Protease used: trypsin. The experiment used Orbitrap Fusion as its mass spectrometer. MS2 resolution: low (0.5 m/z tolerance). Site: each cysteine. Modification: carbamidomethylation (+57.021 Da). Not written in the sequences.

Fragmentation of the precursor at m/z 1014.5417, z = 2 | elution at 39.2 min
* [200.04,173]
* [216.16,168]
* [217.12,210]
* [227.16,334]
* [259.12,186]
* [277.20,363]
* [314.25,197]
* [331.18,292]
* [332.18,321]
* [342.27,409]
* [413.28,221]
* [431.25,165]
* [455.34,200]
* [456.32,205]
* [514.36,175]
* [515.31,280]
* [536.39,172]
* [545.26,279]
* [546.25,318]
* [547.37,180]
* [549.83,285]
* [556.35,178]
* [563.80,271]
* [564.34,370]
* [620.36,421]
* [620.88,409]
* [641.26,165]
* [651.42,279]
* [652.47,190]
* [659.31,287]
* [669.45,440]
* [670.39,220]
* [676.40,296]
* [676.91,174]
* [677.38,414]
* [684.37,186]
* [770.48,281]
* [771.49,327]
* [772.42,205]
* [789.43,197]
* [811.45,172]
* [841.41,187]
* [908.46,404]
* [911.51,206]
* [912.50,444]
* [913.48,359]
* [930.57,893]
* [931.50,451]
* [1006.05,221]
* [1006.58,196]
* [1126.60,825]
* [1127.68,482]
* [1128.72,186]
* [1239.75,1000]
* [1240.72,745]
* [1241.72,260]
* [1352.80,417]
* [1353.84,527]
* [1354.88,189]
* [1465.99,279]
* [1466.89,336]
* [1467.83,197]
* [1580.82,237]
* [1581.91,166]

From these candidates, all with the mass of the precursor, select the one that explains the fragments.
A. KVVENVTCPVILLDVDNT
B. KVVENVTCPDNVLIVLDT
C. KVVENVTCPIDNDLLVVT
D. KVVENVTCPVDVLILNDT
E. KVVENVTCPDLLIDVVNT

Final answer: A, KVVENVTCPVILLDVDNT.

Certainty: 99%
Peak assignments:
mz,ion
676.40,y6
789.43,y7
456.32,b4
669.45,b6
770.48,b7
930.57,b8
514.36,b9++
1126.60,b10
1239.75,b11
620.36,b11++
1352.80,b12
676.91,b12++
1465.99,b13
1580.82,b14
216.16,y2-H2O
217.12,y2-NH3
331.18,y3-H2O
332.18,y3-NH3
431.25,y4-NH3
545.26,y5-H2O
546.25,y5-NH3
659.31,y6-NH3
771.49,y7-H2O
651.42,b6-H2O
912.50,b8-H2O
670.39,b6 M+1
931.50,b8 M+1
1127.68,b10 M+1
1240.72,b11 M+1
1581.91,b14 M+1